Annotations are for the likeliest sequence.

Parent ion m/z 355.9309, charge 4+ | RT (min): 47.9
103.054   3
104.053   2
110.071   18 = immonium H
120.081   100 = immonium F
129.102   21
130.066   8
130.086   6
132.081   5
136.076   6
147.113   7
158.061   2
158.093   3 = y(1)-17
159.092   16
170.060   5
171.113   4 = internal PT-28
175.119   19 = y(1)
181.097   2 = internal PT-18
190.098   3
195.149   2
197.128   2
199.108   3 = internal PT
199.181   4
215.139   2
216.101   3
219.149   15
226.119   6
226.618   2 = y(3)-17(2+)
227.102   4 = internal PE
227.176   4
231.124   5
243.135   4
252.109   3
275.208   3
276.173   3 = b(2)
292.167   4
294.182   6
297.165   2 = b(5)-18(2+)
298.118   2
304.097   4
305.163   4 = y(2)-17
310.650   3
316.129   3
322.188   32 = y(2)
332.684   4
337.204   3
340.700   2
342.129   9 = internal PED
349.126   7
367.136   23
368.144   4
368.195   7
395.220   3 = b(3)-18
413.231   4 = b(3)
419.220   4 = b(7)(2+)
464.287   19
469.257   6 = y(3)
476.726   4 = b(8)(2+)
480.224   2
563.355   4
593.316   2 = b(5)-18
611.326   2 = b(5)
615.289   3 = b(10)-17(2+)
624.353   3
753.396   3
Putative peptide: FKHPTPEDFFR
Conf.: high, 99%
Molecular formula: C68H93N17O17; Calculated mass: 1419.6935 Da; Matched intensity: 49%; Backbone bonds with an ion: 7 of 10; Neutral mass: 1419.694 Da; Residues the ladder does not order: F1-K2, P4-T5, P6-E7

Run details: Taxon: Maribacter sp. MAR_2009_72. Experimental condition: strain: MAR_2009_72 (DSM 29384); material: cells; medium: HaHa_100V with 0.3 g/L casamino acids; treatment: galactose; dose: 2 g/L; time: harvest at OD600 0.25. The peptides come from proteins digested with trypsin. Acquired on Q Exactive HF with HCD.